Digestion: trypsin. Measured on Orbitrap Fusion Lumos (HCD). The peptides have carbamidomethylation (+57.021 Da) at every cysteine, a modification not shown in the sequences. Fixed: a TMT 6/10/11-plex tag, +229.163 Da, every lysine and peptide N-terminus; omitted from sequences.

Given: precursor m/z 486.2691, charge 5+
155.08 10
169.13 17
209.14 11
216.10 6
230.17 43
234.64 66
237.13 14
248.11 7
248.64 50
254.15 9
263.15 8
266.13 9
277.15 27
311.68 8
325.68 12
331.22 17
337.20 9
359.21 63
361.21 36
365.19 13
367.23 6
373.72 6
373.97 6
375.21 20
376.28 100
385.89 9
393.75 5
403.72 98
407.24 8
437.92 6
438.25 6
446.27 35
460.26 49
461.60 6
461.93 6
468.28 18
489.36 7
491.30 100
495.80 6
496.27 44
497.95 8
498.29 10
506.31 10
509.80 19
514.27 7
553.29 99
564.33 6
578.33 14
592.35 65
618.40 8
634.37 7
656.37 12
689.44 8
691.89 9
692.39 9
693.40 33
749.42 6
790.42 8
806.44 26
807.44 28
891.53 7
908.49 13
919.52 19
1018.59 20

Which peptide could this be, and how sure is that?
#1 EHGPVGLVHVGAHTNTTDK, almost certain

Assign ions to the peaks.
491.30 (y2), 376.28 (y1), 553.29 (b3), 403.72 (b6++), 592.35 (y3), 359.21 (b1), 248.64 (b2++), 460.26 (b7++), 496.27 (b2), 230.17 (whole tag), 693.40 (y4), 807.44 (y5), 277.15 (b3++), 806.44 (b6), 375.21 (b5++), 1018.59 (b8), 509.80 (b8++), 919.52 (b7), 468.28 (a2), 331.22 (a1), 578.33 (b9++), 237.13 (internal-VH), 908.49 (y6), 365.19 (internal-HVGA), 325.68 (b4++), 656.37 (b11++), 209.14 (internal-VH-CO), 155.08 (internal-GP), 254.15 (internal-GPV), 692.39 (b12++ M+1), 385.89 (b9+++), 691.89 (b12++), 266.13 (internal-GAH), 407.24 (internal-GLVH), 790.42 (y5-NH3), 514.27 (y7-H2O++), 891.53 (a7), 438.25 (b11+++ M+1), 461.93 (b12+++ M+1), 437.92 (b11+++), 367.23 (internal-PVGL), 749.42 (b5), 216.10 (internal-TN), 461.60 (b12+++)

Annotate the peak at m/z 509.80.
The peak at m/z 509.80 comes from b8++, that is, the first 8 residues (EHGPVGLV), charge 2+.

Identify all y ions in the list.
y1, y2, y3, y4, y5 and y6.

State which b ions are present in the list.
b1, b2, b3, b4, b5, b6, b7, b8, b9, b11 and b12.